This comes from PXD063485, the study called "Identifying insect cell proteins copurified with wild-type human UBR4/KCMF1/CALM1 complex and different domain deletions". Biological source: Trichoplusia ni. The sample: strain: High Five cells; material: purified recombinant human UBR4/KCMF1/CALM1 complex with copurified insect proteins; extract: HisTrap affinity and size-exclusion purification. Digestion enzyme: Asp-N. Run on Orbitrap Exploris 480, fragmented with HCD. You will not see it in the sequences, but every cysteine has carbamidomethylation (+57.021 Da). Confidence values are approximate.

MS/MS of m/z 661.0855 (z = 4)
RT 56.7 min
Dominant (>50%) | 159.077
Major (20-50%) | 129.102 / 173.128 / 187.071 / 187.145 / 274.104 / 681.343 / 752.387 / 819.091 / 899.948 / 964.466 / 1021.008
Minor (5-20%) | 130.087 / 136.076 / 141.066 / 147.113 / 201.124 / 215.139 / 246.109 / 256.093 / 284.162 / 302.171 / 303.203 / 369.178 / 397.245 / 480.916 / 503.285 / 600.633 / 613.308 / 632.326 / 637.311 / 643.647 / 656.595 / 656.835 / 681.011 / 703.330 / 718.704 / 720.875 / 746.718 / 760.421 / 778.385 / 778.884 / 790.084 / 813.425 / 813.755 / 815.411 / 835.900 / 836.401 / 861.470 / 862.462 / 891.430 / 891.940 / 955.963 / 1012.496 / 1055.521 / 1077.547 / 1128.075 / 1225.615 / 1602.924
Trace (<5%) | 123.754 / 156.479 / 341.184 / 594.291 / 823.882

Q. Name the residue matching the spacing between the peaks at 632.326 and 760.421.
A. A gap of 128.095 fits lysine (K), residue mass 128.095.

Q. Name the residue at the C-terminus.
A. Lysine, written K.

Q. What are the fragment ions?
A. 129.102 [y(1)-H2O]; 130.087 [y(1)-NH3]; 136.076 [imm. Y]; 147.113 [y(1)]; 159.077 [a(2)]; 173.128 [internal SL-CO]; 187.071 [b(2)]; 187.145 [internal LT-CO]; 201.124 [internal SL]; 215.139 [internal LT]; 246.109 [a(3)]; 256.093 [b(3)-H2O]; 274.104 [b(3)]; 284.162 [internal SLT-H2O]; 302.171 [internal SLT]; 303.203 [y(3)]; 369.178 [b(4)-H2O]; 480.916 [y(13)^3]; 503.285 [y(5)]; 594.291 [b(16)^3]; 613.308 [y(11)^2]; 632.326 [y(6)]; 656.835 [precursor-NH3^4]; 681.011 [y(18)^3]; 681.343 [y(18)^3+i]; 718.704 [y(19)^3]; 720.875 [y(13)^2]; 752.387 [b(14)^2]; 760.421 [y(7)]; 778.385 [y(14)^2]; 778.884 [y(14)^2+i]; 790.084 [y(21)^3]; 819.091 [y(22)^3]; 835.900 [y(15)^2]; 836.401 [y(15)^2+i]; 861.470 [y(8)]; 891.430 [y(16)-NH3^2]; 891.940 [y(16)-NH3^2+i]; 899.948 [y(16)^2]; 955.963 [y(17)-NH3^2]; 964.466 [y(17)^2]; 1012.496 [y(18)-NH3^2]; 1021.008 [y(18)^2]; 1077.547 [y(19)^2]; 1128.075 [y(20)^2]; 1225.615 [y(11)]

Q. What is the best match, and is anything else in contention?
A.
* DASLTIIEKDDSKSNYTKEAEGVK [99%]